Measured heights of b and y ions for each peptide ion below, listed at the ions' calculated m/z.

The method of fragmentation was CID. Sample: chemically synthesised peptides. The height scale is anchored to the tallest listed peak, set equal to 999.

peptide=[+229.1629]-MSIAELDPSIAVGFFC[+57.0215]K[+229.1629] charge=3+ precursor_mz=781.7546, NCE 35
887.46 999 y(5)+
536.31 721 y(2)+
830.44 688 y(4)+
683.37 622 y(3)+
989.52 426 b(7)+
376.28 360 y(1)+
761.41 344 b(5)+
874.49 229 b(6)+
1057.57 229 y(7)+
986.53 197 y(6)+
493.77 131 y(6)++
677.87 131 y(10)++
735.39 131 y(11)++
529.29 98 y(7)++
1286.69 82 b(10)+
948.51 66 y(15)++
992.03 66 y(16)++
1357.72 66 b(11)+
415.73 49 y(4)++
444.24 49 y(5)++
585.83 49 y(8)++
629.35 49 y(9)++
342.19 33 y(3)++
561.33 33 b(3)+
632.36 33 b(4)+
1086.57 33 b(8)+
1173.60 33 b(9)+
1456.79 33 b(12)+
1513.81 33 b(13)+
856.45 16 y(13)++
1170.65 16 y(8)+

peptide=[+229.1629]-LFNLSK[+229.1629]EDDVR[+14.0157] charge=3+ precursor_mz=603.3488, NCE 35
760.92 999 b(9)++
288.20 410 y(2)+
703.41 90 b(8)++
581.37 40 b(6)++
810.46 40 b(10)++
403.23 30 y(3)+
645.89 30 b(7)++
189.13 20 y(1)+
343.25 20 b(1)+
733.40 20 y(10)++
490.32 10 b(2)+
717.45 10 b(4)+
804.48 10 b(5)+

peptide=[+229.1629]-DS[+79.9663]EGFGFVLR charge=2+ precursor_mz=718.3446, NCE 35
924.49 999 y(8)+
795.45 729 y(7)+
345.20 619 b(1)+
1091.49 450 y(9)+
591.36 410 y(5)+
534.34 270 y(4)+
1148.49 230 b(8)+
698.26 220 b(4)+
1049.42 210 b(7)+
512.20 200 b(2)+
738.43 200 y(6)+
845.33 200 b(5)+
1261.57 190 b(9)+
641.24 150 b(3)+
902.35 150 b(6)+
288.20 130 y(2)+
387.27 120 y(3)+
546.25 90 y(9)++
462.75 20 y(8)++

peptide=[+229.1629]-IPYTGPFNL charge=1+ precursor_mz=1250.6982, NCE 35
908.45 999 y(8)+
1119.60 210 b(8)+
704.42 150 b(4)+
648.34 110 y(6)+
761.44 110 b(5)+
603.37 100 b(3)+
1005.56 70 b(7)+
490.27 50 y(4)+
547.29 50 y(5)+
811.40 20 y(7)+

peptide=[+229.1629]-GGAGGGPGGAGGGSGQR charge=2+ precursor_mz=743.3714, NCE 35
586.31 999 b(6)+
868.45 891 b(10)+
689.33 831 y(8)+
797.41 722 b(9)+
1071.49 662 y(14)+
472.27 638 b(4)+
900.43 614 y(11)+
1014.47 541 y(13)+
1039.51 505 b(13)+
415.25 493 b(3)+
529.29 470 b(5)+
1311.62 470 b(16)+
982.49 445 b(12)+
925.47 409 b(11)+
957.45 361 y(12)+
618.30 313 y(7)+
1199.55 313 y(16)+
1126.54 301 b(14)+
1142.53 277 y(15)+
1183.57 277 b(15)+
344.21 241 b(2)+
803.38 180 y(10)+
287.19 156 b(1)+
561.27 156 y(6)+
571.77 144 y(15)++
504.25 120 y(5)+
345.17 96 y(8)++
303.18 84 y(2)+
507.74 84 y(13)++
536.25 84 y(14)++
600.28 84 y(16)++
450.72 72 y(11)++
360.20 60 y(3)+
447.23 36 y(4)+

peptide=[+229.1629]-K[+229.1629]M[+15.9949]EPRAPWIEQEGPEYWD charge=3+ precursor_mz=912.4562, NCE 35
1208.62 999 b(16)++
1127.09 809 b(15)++
985.53 360 b(12)++
921.01 240 b(11)++
1014.04 220 b(13)++
856.98 160 b(10)++
792.46 150 b(9)++
709.28 100 y(5)+
766.30 100 y(6)+
863.51 80 b(3)+
735.92 60 b(8)++
432.26 40 b(3)++
594.35 40 b(6)++
1023.41 40 y(8)+
320.12 30 y(2)+
483.19 30 y(3)+
895.35 30 y(7)+
1152.45 30 y(9)+
558.83 20 b(5)++
587.43 20 b(1)+
1062.57 20 b(14)++
1872.86 20 y(15)+
642.88 10 b(7)++
734.46 10 b(2)+
1001.45 10 y(16)++
1116.66 10 b(5)+
1187.70 10 b(6)+
1265.53 10 y(10)+

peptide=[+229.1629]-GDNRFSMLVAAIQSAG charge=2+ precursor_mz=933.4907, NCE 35
816.94 999 b(13)++
895.97 839 b(15)++
696.37 829 b(11)++
860.46 599 b(14)++
660.85 380 b(10)++
752.91 290 b(12)++
1464.76 210 y(14)+
402.22 190 b(2)+
625.33 180 b(9)++
1249.66 160 b(9)+
732.89 140 y(14)++
1391.73 120 b(11)+
790.40 100 y(15)++
829.48 100 y(9)+
1504.81 100 b(12)+
819.43 90 b(5)+
575.80 80 b(8)++
906.46 80 b(6)+
1150.59 70 b(8)+
1037.50 60 b(7)+
1320.69 60 b(10)+
617.33 40 y(7)+
516.26 30 b(3)+
672.36 30 b(4)+
362.17 20 y(4)+
546.29 20 y(6)+
716.39 20 y(8)+
287.19 10 b(1)+
475.25 10 y(5)+
960.52 10 y(10)+
1194.62 10 y(12)+
1350.72 10 y(13)+
1632.87 10 b(13)+

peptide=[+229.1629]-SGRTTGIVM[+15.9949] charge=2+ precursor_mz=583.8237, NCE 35
501.30 999 b(8)++
530.32 293 b(3)+
451.77 282 b(7)++
902.53 151 b(7)+
1001.59 121 b(8)+
265.12 71 y(2)+
395.22 61 b(6)++
435.23 40 y(4)+
536.27 40 y(5)+
317.20 30 b(1)+
850.45 30 y(8)+
316.19 20 b(4)++
366.71 20 b(5)++
732.42 20 b(5)+
789.44 20 b(6)+
374.22 10 b(2)+
631.37 10 b(4)+

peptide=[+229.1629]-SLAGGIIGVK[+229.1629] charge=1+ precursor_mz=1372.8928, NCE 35
997.62 999 b(9)+
728.45 859 b(6)+
898.56 849 b(8)+
841.53 829 b(7)+
615.37 519 b(5)+
532.37 440 y(3)+
872.58 350 y(7)+
645.45 320 y(4)+
943.61 240 y(8)+
1056.70 190 y(9)+
501.32 130 b(3)+
558.34 120 b(4)+
815.56 120 y(6)+
430.29 80 b(2)+
475.34 70 y(2)+
758.53 70 y(5)+